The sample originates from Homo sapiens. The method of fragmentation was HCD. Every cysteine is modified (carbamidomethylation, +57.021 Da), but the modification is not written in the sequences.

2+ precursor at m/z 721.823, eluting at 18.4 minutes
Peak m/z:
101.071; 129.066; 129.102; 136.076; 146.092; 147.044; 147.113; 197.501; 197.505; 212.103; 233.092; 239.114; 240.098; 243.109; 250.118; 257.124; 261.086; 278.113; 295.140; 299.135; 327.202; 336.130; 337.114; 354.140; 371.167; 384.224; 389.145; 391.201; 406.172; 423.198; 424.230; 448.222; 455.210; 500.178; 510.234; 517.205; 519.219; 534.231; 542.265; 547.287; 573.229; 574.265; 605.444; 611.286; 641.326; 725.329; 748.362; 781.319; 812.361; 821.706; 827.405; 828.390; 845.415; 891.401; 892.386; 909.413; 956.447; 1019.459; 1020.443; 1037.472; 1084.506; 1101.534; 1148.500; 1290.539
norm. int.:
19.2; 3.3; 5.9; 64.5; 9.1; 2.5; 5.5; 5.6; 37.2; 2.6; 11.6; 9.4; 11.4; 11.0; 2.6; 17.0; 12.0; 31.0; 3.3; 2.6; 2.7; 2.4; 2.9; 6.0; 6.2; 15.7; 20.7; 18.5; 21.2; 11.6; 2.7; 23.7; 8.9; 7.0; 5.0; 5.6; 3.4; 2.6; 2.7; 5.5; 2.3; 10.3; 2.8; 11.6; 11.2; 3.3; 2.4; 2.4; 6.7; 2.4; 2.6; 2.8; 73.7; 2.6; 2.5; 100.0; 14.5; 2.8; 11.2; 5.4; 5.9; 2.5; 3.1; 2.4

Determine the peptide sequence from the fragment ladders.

Precursor m/z 721.823 at 2+ works out to 1441.631 Da neutral mass.

y series | from C-terminus | start H2O + H+ (19.018):
y1 147.113: +128.095 = K
y3 391.201: +244.088 = a gap, perhaps D + E, or M(+15.99) + P
y4 448.222: +57.021 = G
y5 611.286: +163.064 = Y
y6 725.329: +114.043 = N
y7 812.361: +87.032 = S
y8 909.413: +97.052 = P
y9 1037.472: +128.059 = Q
Intact peptide (MH+) less the final y ion: 405.17 = residues left unassigned

b fragments, read from the N-terminus, starting with one proton (1.007):
b2 278.113: +277.106 = a gap, perhaps N + Y
b3 406.172: +128.059 = Q
b4 534.231: +128.059 = Q

So far the sequence reads <277.106>QQPSNYG<244.088>K, with masses in place of the unread parts.

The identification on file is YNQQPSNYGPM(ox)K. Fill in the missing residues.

YN weighs 277.106, for the gap of 277.106.
PM(ox) weighs 244.088, for the gap of 244.088.
The peptide's calculated mass is 1441.630 Da.

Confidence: very high, 99%
Assigned peaks: Q immonium = 101.071 | y(1)-H2O = 129.102 | Y immonium = 136.076 | y(1) = 147.113 | internal NQ = 243.109 | a(2) = 250.118 | internal QQ = 257.124 | b(2)-NH3 = 261.086 | b(2) = 278.113 | internal PSN = 299.135 | y(3)-CH4SO = 327.202 | internal NQQ = 371.167 | y(4)-CH4SO = 384.224 | b(3)-NH3 = 389.145 | y(3) = 391.201 | b(3) = 406.172 | y(4) = 448.222 | y(8)^2 = 455.210 | y(9)-H2O^2 = 510.234 | b(4)-NH3 = 517.205 | internal PSNYG = 519.219 | b(4) = 534.231 | y(5)-CH4SO = 547.287 | y(10)-H2O^2 = 574.265 | y(5) = 611.286 | y(6) = 725.329 | y(7)-CH4SO = 748.362 | y(7) = 812.361 | y(8)-CH4SO = 845.415 | y(8)-H2O = 891.401 | y(8)-NH3 = 892.386 | y(8) = 909.413 | y(9)-H2O = 1019.459 | y(9)-NH3 = 1020.443 | y(9) = 1037.472 | y(10)-CH4SO = 1101.534 | y(10)-NH3 = 1148.500